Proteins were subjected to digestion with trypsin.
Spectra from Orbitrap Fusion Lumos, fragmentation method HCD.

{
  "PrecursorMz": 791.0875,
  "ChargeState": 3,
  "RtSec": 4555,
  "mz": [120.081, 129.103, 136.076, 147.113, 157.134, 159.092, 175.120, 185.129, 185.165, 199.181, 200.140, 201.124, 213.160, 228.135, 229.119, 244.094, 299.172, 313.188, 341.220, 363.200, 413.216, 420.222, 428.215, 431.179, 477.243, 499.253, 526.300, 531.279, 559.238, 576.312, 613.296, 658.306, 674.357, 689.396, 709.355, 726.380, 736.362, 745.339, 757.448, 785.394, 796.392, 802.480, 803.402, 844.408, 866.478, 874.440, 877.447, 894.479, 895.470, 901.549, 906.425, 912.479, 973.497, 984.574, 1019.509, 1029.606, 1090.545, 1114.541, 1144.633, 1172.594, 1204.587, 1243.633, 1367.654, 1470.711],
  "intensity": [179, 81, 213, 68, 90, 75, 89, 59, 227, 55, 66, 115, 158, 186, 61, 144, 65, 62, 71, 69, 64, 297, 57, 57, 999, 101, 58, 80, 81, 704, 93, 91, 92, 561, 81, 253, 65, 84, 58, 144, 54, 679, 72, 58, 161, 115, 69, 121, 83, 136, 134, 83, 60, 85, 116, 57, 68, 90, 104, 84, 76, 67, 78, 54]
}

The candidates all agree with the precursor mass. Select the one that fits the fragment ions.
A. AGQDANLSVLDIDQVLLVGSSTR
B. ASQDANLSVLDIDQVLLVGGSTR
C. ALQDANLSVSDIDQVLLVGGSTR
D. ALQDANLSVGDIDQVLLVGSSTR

It's C: ALQDANLSVSDIDQVLLVGGSTR. Counting the matched b and y ions gives 2 for A, 12 for B, 19 for C and 9 for D.

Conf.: confident, 99%
What each peak is:
mz,ion
157.134,a(2)
175.120,y(1)
185.129,b(2)
185.165,internal-VL-CO
200.140,internal-NL-CO
201.124,internal-LS
213.160,internal-VL
228.135,internal-NL
229.119,internal-DI
244.094,internal-QD
299.172,internal-ANL
313.188,b(3)
341.220,internal-QVL
363.200,y(3)
420.222,y(4)
428.215,b(4)
431.179,internal-SDID
477.243,y(5)
499.253,b(5)
576.312,y(6)
613.296,b(6)
689.396,y(7)
709.355,b(7)-NH3
726.380,b(7)
796.392,b(8)-NH3
802.480,y(8)
894.479,b(9)-H2O
901.549,y(9)
912.479,b(9)
1029.606,y(10)
1114.541,b(11)
1144.633,y(11)
1470.711,b(14)